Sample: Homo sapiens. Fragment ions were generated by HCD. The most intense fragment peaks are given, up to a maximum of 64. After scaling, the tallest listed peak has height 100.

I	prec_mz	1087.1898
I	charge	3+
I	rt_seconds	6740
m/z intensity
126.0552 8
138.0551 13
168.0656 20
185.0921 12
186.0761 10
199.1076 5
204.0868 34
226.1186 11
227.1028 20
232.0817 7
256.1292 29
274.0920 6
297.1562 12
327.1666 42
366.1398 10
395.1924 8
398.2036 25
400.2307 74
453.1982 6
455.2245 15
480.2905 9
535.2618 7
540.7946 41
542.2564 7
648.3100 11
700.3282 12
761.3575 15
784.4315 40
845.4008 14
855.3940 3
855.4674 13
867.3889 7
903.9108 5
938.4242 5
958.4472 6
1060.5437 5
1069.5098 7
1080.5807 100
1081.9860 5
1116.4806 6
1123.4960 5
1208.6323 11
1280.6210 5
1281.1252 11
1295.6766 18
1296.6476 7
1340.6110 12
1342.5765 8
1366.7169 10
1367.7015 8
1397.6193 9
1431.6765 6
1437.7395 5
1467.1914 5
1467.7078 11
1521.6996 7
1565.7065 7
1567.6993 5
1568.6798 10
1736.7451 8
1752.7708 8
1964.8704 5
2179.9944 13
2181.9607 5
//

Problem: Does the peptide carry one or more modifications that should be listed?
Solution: Yes, it carries acetylation on the N-terminus.

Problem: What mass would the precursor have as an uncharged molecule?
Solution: The expression (m/z − 1.00728) × 3 evaluates to 3258.548 Da.

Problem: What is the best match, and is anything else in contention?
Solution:
#1 (+42.01)-AAAAAGSGTPREEEGPAGEAAASQPQAPTSVPGAR 0.99

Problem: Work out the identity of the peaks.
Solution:
185.0921 b2
199.1076 internal TP
226.1186 internal QP
256.1292 b3
297.1562 internal PQA
327.1666 b4
398.2036 b5
400.2307 y4
455.2245 b6
540.7946 y11^2+
542.2564 b7
700.3282 b9
784.4315 y8
855.4674 y9
867.3889 b19-H2O^2+
938.4242 b21-H2O^2+
1080.5807 y11
1081.9860 b24-NH3^2+
1208.6323 y12
1280.6210 y26^2+
1281.1252 y26^2+ isotope
1295.6766 y13
1340.6110 b14
1366.7169 y14
1397.6193 b15
1431.6765 y30^2+
1437.7395 y15
1467.1914 y31^2+
1565.7065 b17
1964.8704 b22
2179.9944 b24

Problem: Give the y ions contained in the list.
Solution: y4, y8, y9, y11, y12, y13, y14, y15, y26, y30 and y31.

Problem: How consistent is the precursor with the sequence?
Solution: The calculated m/z is 1087.1907, so the error is -0.8 ppm.

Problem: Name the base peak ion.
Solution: The identity of the m/z 1080.5807 peak is y11: the last 11 residues (PQAPTSVPGAR), charge 1+.